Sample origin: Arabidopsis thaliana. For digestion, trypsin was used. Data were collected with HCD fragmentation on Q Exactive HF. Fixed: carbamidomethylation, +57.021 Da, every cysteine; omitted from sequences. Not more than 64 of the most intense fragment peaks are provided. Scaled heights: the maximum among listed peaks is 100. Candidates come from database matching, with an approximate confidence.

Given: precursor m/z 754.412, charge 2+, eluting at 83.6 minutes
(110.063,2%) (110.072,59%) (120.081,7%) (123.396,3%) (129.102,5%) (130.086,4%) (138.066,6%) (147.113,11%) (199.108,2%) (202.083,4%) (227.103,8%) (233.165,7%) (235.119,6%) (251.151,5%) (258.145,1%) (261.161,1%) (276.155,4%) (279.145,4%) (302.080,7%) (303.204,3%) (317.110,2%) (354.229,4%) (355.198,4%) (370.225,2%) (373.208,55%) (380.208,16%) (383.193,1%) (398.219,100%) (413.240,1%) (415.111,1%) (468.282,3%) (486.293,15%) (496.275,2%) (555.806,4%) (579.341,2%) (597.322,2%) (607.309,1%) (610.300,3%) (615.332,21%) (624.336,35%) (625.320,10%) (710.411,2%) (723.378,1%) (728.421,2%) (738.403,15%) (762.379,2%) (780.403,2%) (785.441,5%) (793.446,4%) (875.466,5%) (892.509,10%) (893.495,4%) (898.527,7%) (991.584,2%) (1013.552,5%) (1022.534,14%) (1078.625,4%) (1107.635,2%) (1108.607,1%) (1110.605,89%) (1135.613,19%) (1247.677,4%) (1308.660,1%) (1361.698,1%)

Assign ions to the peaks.
110.072 immonium H, 120.081 immonium F, 129.102 y1-H2O+, 130.086 y1-NH3+, 147.113 y1+, 199.108 internal PE-CO, 227.103 internal PE, 233.165 a2+, 235.119 internal HP, 251.151 internal LH, 258.145 y2-H2O+, 261.161 b2+, 276.155 y2+, 355.198 y3-H2O+, 370.225 a3+, 373.208 y3+, 380.208 b3-H2O+, 383.193 internal PDLG, 398.219 b3+, 413.240 internal LGIE, 468.282 y4-H2O+, 486.293 y4+, 496.275 internal PDLGI, 555.806 y10++, 597.322 y5-H2O+, 610.300 b5+, 615.332 y5+, 624.336 y11++, 625.320 internal PDLGIE, 710.411 y6-H2O+, 723.378 b6+, 728.421 y6+, 780.403 b7+, 785.441 y7+, 893.495 b8+, 898.527 y8+, 1013.552 y9+, 1022.534 b9+, 1110.605 y10+, 1135.613 b10+, 1247.677 y11+, 1361.698 b12+

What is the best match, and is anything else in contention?
FLHPDLGIELPEK, near certain, 99%
Another precursor seems to contribute: SNDDSVVDVYLGVK, charge 2, m/z 755.38; its peaks: 202.083 b2+, 303.204 y3+, 317.110 b3+, 793.446 y7+, 892.509 y8+, 991.584 y9+, 1308.660 y12+